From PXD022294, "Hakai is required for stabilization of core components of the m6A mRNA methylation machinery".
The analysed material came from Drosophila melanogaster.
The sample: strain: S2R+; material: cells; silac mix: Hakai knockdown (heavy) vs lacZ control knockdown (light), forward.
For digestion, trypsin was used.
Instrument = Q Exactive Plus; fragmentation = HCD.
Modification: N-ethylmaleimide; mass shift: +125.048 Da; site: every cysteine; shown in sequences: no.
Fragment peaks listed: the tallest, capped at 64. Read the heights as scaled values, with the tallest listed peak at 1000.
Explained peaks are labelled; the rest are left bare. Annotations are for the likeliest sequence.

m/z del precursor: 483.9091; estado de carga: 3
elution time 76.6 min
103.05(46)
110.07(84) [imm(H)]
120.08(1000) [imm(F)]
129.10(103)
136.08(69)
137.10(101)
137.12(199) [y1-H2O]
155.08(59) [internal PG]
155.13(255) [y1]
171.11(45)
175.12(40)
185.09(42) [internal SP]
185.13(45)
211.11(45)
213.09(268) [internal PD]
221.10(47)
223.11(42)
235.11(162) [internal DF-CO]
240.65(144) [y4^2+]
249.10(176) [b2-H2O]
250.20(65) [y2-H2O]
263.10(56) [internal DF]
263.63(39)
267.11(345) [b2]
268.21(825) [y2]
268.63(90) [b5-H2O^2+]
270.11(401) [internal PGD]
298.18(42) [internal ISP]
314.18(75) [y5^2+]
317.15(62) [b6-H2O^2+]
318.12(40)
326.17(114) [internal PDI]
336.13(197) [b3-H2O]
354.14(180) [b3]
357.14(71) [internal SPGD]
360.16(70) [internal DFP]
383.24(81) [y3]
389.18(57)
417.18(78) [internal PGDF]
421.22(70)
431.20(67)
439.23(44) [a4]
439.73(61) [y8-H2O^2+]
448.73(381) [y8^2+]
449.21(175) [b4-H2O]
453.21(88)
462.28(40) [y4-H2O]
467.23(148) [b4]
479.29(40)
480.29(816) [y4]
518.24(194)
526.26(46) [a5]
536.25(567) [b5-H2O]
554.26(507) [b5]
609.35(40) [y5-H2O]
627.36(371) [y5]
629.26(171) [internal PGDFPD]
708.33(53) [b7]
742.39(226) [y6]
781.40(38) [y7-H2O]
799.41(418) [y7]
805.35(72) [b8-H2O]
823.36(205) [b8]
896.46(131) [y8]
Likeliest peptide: EHSISPGDFPDIK[Label:13C(6)15N(2)]
Probability correct: 99%
PTMs: a heavy SILAC label on K13; Elemental formula: C58[13C]6H96N14[15N]2O22; Calculated monoisotopic mass: 1448.7027 Da; Bond coverage: 11 of 12; Organism: Drosophila melanogaster